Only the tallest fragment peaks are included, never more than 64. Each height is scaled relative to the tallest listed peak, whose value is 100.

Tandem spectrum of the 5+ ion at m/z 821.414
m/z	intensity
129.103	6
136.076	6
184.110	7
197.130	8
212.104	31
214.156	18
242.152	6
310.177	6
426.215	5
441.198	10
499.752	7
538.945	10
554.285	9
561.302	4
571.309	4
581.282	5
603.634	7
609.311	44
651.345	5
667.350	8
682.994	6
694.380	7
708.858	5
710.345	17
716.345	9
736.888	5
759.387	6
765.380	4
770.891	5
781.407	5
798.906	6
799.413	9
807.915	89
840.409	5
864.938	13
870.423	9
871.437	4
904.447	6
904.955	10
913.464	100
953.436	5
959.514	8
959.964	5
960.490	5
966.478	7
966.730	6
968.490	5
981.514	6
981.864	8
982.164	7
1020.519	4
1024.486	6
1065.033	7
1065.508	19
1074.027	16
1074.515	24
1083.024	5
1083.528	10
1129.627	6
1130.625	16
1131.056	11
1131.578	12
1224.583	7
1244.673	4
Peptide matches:
* QITDLLDAAGMKYHVYDETIPNPTDENVHKGVEVYK (fairly confident, 90%)
Mods: none | Elemental formula: C182H280N46O60S | Theoretical neutral mass: 4101.9994 Da | Explained intensity: 67% | Protein match: L-threonine dehydrogenase (C3Y92_00550, A0A4P6HFU0) | Precursor neutral mass: 4102.034 Da
Ions assigned:
  129.103 y1-H2O
  136.076 imm Y
  184.110 int(PN-CO)
  212.104 int(PN)
  214.156 a2
  242.152 b2
  310.177 y2
  441.198 b4-NH3
  538.945 y14^3
  554.285 b5-NH3
  571.309 b5
  609.311 y16^3
  651.345 y11^2
  694.380 y6
  708.858 y12^2
  759.387 y13^2
  770.891 b14-NH3^2
  781.407 b7-H2O
  798.906 y14-H2O^2
  799.413 b7
  807.915 y14^2
  864.938 y15^2
  904.447 y16-H2O^2
  904.955 y16-NH3^2
  913.464 y16^2
  1020.519 y18^2
  1074.027 b19-H2O^2
  1074.515 b19-NH3^2
  1083.024 b19^2
  1083.528 b19^2 13C
  1131.056 b20-NH3^2

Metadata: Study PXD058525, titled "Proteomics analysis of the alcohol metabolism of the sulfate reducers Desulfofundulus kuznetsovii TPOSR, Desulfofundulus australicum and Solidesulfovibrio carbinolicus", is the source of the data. Mid-exponential cells pelleted, sonicated, reduced (DTT), urea-denatured, acrylamide-alkylated, protein aggregation capture on magnetic beads, on-bead trypsin digestion, C8 cleanup; label-free nLC-MS/MS on Orbitrap Exploris 480. Recorded for this sample: material: cells; genotype: wild type; treatment: electron donor: methanol; dose: 20 mM; medium: sulfate basal medium with cobalt and vitamin B12; time: mid-exponential phase. The proteins underwent trypsin digestion. How were the spectra acquired? On Orbitrap Exploris 480, using HCD.